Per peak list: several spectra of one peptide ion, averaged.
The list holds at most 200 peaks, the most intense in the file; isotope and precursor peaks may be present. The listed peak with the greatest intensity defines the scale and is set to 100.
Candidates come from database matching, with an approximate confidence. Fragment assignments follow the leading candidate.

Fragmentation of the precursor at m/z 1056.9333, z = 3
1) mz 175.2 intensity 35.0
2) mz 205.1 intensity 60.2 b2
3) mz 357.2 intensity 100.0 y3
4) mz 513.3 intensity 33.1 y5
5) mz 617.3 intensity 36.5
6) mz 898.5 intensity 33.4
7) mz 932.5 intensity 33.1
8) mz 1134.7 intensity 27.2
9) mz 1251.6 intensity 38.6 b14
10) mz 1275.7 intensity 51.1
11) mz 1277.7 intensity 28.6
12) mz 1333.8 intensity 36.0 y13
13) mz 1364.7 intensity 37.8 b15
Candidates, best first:
  GFEVIIAGAGGAAHLPGM[Oxidation]VASLTPLPVIGVPIK [tentative, 60%]

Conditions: Sample organism: Zea mays. MS2 fragmentation method: HCD. MS2 resolution: low (0.5 m/z tolerance).